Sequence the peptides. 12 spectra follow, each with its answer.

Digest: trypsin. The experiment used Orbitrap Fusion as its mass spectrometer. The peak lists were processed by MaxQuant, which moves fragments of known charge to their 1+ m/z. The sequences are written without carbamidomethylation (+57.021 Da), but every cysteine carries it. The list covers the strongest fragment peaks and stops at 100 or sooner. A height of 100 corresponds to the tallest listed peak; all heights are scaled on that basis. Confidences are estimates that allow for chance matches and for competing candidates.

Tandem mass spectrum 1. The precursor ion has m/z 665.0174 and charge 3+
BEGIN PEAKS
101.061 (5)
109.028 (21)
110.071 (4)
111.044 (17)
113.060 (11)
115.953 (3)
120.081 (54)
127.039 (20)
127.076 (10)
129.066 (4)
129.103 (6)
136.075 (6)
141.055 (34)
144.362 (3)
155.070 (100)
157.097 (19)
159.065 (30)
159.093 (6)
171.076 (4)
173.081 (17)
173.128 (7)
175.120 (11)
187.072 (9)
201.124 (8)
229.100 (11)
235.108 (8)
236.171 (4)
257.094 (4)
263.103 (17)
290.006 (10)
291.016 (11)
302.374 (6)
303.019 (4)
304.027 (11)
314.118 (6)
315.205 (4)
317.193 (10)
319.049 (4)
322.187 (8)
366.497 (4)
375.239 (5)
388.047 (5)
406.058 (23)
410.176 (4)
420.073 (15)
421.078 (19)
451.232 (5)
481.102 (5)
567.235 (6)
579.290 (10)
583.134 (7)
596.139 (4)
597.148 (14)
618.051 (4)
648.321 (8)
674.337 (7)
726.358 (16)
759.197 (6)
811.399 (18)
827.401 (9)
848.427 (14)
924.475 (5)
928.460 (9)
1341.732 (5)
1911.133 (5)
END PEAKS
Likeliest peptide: VGAGELDGGLSLIHLEDAAR (high, 90%)
Modified residues: none
Calculated mass: 1992.0276 Da
Error: +1.4 ppm
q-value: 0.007
Neutral mass: 1992.030 Da
Residues the ladder does not order: V1-G2, A3-L12, L15-D17
Assignments: 110.07 = immonium H | 129.10 = a2 | 157.10 = b2 | 175.12 = y1 | 317.19 = y3 | 674.34 = y6 | 811.40 = y7 | 924.48 = y8

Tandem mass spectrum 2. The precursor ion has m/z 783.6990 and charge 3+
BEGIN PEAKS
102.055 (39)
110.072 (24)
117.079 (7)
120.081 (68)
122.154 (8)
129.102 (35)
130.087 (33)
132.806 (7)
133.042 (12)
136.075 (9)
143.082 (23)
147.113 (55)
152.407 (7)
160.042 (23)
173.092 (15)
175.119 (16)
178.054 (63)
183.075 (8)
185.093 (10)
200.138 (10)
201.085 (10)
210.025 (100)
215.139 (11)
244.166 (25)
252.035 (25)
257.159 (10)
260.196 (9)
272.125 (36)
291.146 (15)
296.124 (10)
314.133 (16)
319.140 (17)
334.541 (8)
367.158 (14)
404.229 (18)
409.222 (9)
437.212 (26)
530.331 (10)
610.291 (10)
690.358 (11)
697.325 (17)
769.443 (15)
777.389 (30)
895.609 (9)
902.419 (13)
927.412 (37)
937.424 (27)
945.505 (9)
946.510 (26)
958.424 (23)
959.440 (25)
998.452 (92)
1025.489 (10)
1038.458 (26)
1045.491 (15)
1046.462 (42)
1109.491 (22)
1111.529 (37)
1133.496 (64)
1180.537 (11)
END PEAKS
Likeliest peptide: ADIHPTYEAIEATCSCGNVIK (very high, 99%)
Modified residues: only the fixed ones
Calculated mass: 2348.0777 Da
Error: -1.1 ppm
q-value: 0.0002
Neutral mass: 2348.075 Da
Residues the ladder does not order: A1-I3, P5-E8, G17-V19
Assignments: 102.06 = immonium E | 110.07 = immonium H | 129.10 = y1-H2O | 130.09 = y1-NH3 | 133.04 = immonium C(cam) | 136.08 = immonium Y | 147.11 = y1 | 257.16 = y5-NH3^2 | 260.20 = y2 | 437.21 = b4 | 530.33 = y5 | 690.36 = y6 | 777.39 = y7 | 927.41 = b8 | 937.42 = y8 | 998.45 = b9 | 1025.49 = y18^2 | 1038.46 = y9 | 1109.49 = y10 | 1111.53 = b10

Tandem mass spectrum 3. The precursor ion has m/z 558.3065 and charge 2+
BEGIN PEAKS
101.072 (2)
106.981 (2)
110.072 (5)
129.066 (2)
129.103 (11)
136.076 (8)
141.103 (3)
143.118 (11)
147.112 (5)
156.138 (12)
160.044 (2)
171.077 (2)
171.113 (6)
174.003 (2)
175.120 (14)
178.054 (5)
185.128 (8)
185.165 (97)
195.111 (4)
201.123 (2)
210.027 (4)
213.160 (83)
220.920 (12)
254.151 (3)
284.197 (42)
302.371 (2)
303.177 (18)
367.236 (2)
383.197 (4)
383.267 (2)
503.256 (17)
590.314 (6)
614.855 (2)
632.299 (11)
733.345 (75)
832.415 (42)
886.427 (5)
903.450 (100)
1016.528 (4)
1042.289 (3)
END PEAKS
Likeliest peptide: VLAVTEAEQR (very high, 99%)
Modified residues: none
Calculated mass: 1114.5982 Da
Error: +0.2 ppm
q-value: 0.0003
Neutral mass: 1114.598 Da
Residues the ladder does not order: A7-E8
Assignments: 101.07 = immonium Q | 143.12 = internal-AV-CO | 171.11 = internal-AV | 175.12 = y1 | 185.13 = internal-LA | 185.17 = a2 | 201.12 = internal-VT | 213.16 = b2 | 284.20 = b3 | 303.18 = y2 | 383.27 = b4 | 503.26 = y4 | 632.30 = y5 | 733.35 = y6 | 832.42 = y7 | 886.43 = y8-NH3 | 903.45 = y8 | 1016.53 = y9

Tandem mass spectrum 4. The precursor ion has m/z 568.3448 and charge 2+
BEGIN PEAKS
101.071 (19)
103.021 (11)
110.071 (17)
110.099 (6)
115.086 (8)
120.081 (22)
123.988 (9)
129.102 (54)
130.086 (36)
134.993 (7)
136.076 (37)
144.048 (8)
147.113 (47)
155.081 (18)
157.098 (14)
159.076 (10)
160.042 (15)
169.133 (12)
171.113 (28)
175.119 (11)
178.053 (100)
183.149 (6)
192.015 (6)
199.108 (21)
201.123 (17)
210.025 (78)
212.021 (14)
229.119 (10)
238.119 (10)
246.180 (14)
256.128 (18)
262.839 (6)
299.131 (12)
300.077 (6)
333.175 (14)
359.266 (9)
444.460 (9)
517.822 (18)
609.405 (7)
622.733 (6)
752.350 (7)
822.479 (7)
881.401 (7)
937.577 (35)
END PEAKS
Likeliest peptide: TPGTGLHLLVK (very high, 99%)
Modified residues: none
Calculated mass: 1134.6761 Da
Error: -0.9 ppm
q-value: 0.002
Neutral mass: 1134.675 Da
Residues the ladder does not order: T4-L6, H7-L8
Assignments: 110.07 = immonium H | 129.10 = y1-H2O | 130.09 = y1-NH3 | 147.11 = y1 | 171.11 = a2 | 199.11 = b2 | 238.12 = b3-H2O | 246.18 = y2 | 256.13 = b3 | 359.27 = y3 | 517.82 = y10^2 | 609.41 = y5 | 937.58 = y9

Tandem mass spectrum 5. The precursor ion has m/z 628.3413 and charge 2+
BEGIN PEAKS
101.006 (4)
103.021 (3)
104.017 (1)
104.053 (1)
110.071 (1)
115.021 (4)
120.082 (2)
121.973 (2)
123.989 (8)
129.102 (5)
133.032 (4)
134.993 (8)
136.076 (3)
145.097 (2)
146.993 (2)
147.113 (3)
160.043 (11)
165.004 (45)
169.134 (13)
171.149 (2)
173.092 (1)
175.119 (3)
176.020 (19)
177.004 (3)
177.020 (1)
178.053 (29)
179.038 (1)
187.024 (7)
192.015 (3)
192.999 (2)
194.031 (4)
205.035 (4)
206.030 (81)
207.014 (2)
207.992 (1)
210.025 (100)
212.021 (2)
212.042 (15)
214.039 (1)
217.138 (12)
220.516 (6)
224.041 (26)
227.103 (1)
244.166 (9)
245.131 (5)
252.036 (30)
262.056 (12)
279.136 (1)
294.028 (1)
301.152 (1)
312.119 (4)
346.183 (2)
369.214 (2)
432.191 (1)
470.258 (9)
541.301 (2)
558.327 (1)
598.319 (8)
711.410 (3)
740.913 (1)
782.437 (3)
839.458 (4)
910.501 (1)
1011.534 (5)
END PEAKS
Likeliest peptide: LMTAGAIGAPEPK (high, 90%)
Modified residues: none
Calculated mass: 1254.6642 Da
Error: +3.1 ppm
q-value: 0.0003
Neutral mass: 1254.668 Da
Residues the ladder does not order: L1-M2, P10-E11
Assignments: 104.05 = immonium M | 129.10 = y1-H2O | 147.11 = y1 | 217.14 = a2 | 244.17 = y2 | 245.13 = b2 | 346.18 = b3 | 470.26 = y4 | 541.30 = y5 | 598.32 = y6 | 711.41 = y7 | 782.44 = y8 | 839.46 = y9 | 910.50 = y10 | 1011.53 = y11

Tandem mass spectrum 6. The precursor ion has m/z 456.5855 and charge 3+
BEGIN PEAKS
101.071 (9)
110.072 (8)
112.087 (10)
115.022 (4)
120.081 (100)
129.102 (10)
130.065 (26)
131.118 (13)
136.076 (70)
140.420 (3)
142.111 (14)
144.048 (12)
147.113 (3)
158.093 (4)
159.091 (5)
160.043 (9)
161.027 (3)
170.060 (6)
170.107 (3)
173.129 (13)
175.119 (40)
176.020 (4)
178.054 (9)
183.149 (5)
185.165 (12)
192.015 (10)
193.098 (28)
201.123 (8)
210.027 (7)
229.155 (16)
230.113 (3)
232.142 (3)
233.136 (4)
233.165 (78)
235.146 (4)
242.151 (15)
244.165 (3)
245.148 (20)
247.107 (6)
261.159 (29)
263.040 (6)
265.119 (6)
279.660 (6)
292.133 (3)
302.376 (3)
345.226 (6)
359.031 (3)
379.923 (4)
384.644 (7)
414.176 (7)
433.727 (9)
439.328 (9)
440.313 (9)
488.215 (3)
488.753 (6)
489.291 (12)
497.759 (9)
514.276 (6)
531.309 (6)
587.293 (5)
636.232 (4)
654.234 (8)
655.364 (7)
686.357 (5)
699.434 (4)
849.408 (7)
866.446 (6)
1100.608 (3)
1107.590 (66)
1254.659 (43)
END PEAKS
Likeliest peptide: IFIQYVDTGRR (very high, 99%)
Modified residues: none
Calculated mass: 1366.7357 Da
Error: -0.8 ppm
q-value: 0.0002
Neutral mass: 1366.735 Da
Residues the ladder does not order: Y5-D7, T8-R10
Assignments: 101.07 = immonium Q | 112.09 = immonium R-NH3 | 120.08 = immonium F | 136.08 = immonium Y | 158.09 = y1-NH3 | 175.12 = y1 | 233.17 = a2 | 242.15 = internal-IQ | 245.15 = y4^2 | 261.16 = b2 | 433.73 = y7^2 | 488.75 = y8-H2O^2 | 489.29 = y4 | 497.76 = y8^2 | 587.29 = y5-NH3 | 686.36 = y6-NH3 | 866.45 = y7 | 1107.59 = y9 | 1254.66 = y10

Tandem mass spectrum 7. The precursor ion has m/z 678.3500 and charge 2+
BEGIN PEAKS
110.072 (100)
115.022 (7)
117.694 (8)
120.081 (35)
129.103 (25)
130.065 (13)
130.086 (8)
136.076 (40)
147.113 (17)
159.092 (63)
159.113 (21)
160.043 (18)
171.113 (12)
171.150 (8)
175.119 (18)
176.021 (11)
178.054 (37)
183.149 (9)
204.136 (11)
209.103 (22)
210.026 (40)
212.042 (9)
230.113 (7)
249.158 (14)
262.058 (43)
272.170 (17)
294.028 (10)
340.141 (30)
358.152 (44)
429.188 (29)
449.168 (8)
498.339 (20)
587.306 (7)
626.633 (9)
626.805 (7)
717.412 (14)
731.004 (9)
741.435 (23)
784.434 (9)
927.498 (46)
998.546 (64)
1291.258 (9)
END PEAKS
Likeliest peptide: GYHAWGADLLPR (high, 90%)
Modified residues: none
Calculated mass: 1354.6782 Da
Error: +5.3 ppm
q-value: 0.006
Neutral mass: 1354.685 Da
Residues the ladder does not order: G1-H3, G6-D8
Assignments: 110.07 = immonium H | 136.08 = immonium Y | 159.09 = immonium W | 175.12 = y1 | 209.10 = internal-HA | 272.17 = y2 | 340.14 = b3-H2O | 358.15 = b3 | 429.19 = b4 | 498.34 = y4 | 741.44 = y7 | 927.50 = y8 | 998.55 = y9

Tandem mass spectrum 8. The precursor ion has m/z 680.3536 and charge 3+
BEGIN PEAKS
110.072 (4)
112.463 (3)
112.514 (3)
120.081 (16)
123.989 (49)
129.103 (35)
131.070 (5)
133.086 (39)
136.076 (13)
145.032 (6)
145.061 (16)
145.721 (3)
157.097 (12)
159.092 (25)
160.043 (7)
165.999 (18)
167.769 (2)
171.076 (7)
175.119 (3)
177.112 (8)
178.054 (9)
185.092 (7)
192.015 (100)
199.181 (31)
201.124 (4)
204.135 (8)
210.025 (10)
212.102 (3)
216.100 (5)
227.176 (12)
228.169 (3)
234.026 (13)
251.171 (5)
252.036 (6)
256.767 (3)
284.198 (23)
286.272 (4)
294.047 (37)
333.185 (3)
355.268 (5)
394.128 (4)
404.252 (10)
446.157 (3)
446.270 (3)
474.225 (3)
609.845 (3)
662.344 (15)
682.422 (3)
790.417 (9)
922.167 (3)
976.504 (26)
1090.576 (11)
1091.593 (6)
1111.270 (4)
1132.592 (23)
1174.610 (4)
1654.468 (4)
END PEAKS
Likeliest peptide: SGADDYLVKPFALSELSAR (very high, 99%)
Modified residues: none
Calculated mass: 2038.0371 Da
Error: +0.9 ppm
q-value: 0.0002
Neutral mass: 2038.039 Da
Residues the ladder does not order: Y6-V8, P10-L13, S14-E15, S17-A18
Assignments: 120.08 = immonium F | 136.08 = immonium Y | 145.06 = b2 | 175.12 = y1 | 216.10 = b3 | 333.19 = y3 | 446.16 = b5 | 446.27 = y4 | 609.85 = y11^2 | 662.34 = y6 | 976.50 = y18^2 | 1090.58 = y10

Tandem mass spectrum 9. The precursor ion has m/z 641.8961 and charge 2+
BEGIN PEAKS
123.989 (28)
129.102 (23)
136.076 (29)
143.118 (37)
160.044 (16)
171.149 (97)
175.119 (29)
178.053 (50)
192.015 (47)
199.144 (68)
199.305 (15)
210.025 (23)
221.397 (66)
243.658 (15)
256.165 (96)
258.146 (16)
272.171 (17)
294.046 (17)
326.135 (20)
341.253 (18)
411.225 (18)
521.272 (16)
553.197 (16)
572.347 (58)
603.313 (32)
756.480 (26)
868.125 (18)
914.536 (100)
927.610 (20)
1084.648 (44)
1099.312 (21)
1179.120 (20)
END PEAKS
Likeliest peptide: VVGISAIAGAVGLR (high, 90%)
Modified residues: none
Calculated mass: 1281.7769 Da
Error: +0.6 ppm
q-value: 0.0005
Neutral mass: 1281.778 Da
Residues the ladder does not order: S5-A6, I7-A8, G9-L13
Assignments: 171.15 = a2 | 175.12 = y1 | 199.14 = b2 | 256.17 = b3 | 258.15 = internal-GIS | 572.35 = y6 | 756.48 = y8 | 914.54 = y10 | 1084.65 = y12

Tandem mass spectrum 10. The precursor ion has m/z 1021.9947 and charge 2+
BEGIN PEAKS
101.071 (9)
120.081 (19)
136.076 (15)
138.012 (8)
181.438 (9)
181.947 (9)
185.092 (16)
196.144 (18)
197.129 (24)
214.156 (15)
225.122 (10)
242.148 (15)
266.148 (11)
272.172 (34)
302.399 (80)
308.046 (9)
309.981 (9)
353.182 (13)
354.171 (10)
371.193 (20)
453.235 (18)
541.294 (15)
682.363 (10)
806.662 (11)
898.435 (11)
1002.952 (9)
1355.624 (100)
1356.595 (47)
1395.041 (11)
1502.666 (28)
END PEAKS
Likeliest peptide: QIEVAFPSASDTDFNFVR (high, 90%)
Modified residues: none
Calculated mass: 2041.9745 Da
Error: +0.2 ppm
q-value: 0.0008
Neutral mass: 2041.975 Da
Residues the ladder does not order: Q1-I2, V4-A5, P7-D11, T12-D13, F14-R18
Assignments: 101.07 = a1 | 120.08 = immonium F | 185.09 = internal-PS | 214.16 = a2 | 225.12 = b2-NH3 | 242.15 = b2 | 353.18 = b3-H2O | 371.19 = b3 | 453.24 = b4-NH3 | 541.29 = b5 | 682.36 = y5 | 898.44 = y7 | 1355.62 = y12

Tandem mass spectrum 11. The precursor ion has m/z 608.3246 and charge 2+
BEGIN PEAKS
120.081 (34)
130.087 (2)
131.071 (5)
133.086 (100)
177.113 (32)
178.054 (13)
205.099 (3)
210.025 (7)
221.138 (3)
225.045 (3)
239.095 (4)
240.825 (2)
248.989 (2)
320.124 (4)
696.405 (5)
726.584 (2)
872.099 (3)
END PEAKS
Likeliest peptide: FGDSIFAALFK (high, 90%)
Modified residues: none
Calculated mass: 1214.6336 Da
Error: +0.9 ppm
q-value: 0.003
Neutral mass: 1214.635 Da
Residues the ladder does not order: F1-G2, S4-I5, F6-K11
Assignments: 120.08 = immonium F | 130.09 = y1-NH3 | 205.10 = b2 | 320.12 = b3 | 696.41 = y6

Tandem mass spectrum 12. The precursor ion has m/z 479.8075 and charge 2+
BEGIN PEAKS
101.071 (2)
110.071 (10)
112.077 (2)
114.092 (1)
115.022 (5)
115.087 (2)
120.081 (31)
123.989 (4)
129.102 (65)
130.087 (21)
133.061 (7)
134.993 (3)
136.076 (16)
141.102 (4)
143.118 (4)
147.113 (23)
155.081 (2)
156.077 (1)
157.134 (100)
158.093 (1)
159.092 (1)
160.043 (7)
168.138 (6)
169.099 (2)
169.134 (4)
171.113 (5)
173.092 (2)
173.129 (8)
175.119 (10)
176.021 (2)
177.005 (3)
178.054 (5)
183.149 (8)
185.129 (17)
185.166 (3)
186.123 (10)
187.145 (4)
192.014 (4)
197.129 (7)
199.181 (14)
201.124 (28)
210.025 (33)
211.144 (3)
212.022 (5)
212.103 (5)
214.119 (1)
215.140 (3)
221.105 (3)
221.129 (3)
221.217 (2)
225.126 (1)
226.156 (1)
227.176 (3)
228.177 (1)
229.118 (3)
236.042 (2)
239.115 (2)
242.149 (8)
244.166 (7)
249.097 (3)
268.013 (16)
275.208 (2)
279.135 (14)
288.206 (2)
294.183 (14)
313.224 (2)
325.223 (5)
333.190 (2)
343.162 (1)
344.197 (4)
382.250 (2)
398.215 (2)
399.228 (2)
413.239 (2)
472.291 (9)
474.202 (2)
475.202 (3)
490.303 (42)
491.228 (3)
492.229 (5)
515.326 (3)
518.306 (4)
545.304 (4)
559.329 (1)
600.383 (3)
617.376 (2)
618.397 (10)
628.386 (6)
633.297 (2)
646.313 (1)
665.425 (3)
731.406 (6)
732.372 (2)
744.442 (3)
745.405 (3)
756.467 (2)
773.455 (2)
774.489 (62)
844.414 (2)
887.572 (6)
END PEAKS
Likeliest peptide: AIGVKPVFK (very high, 99%)
Modified residues: none
Calculated mass: 957.6011 Da
Error: -0.7 ppm
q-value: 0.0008
Neutral mass: 957.600 Da
Residues the ladder does not order: P6-V7
Assignments: 120.08 = immonium F | 129.10 = y1-H2O | 130.09 = y1-NH3 | 143.12 = internal-IG-CO | 147.11 = y1 | 157.13 = a2 | 169.13 = internal-PV-CO | 171.11 = internal-IG | 185.13 = b2 | 197.13 = internal-PV | 226.16 = b5-H2O^2 | 242.15 = b3 | 294.18 = y2 | 325.22 = internal-VKP | 344.20 = internal-PVF | 472.29 = y4-H2O | 490.30 = y4 | 618.40 = y5 | 774.49 = y7 | 887.57 = y8